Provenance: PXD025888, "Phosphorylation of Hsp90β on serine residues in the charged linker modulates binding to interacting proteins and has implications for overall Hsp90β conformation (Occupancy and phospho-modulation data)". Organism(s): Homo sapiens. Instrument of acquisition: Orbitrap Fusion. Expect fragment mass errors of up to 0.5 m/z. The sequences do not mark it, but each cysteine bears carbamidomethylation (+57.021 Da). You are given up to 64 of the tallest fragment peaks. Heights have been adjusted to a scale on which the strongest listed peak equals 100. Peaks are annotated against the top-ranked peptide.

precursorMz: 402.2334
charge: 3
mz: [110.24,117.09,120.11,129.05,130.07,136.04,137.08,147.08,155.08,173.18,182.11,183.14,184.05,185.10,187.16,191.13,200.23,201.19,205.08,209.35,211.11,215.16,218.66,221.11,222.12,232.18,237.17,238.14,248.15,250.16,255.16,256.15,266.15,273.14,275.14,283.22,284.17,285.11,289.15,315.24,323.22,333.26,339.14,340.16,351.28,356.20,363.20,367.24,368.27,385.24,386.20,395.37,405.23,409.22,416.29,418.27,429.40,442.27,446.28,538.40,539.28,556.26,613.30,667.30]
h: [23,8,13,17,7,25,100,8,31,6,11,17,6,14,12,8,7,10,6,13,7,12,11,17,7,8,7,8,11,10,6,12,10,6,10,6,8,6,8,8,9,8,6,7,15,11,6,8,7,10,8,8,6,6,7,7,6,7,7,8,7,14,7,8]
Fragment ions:
* 137.08 = y1-H2O
* 155.08 = y1
* 351.28 = b3
* 556.26 = y5
* 385.24 = y3
* 250.16 = b2
* 266.15 = y2-H2O
* 323.22 = a3
* 667.30 = y6-NH3
* 333.26 = b3-H2O
* 232.18 = b2-H2O
* 284.17 = y2
* 446.28 = b4-H2O
Proposed peptides:
- K(+8)ITIGQGNTEK(+8) [secure]
Mods: a heavy SILAC label on K1 and a heavy SILAC label on K11
Chemical formula: C38[13C]12H89N11[15N]4O18
Monoisotopic mass: 1203.6794 Da
Precursor mass error: -0.9 ppm
Share of listed intensity explained: 33%
Protein: Monofunctional C1-tetrahydrofolate synthase, mitochondrial (MTHFD1L, Q6UB35)
Location: 586-596
Precursor neutral mass: 1203.678 Da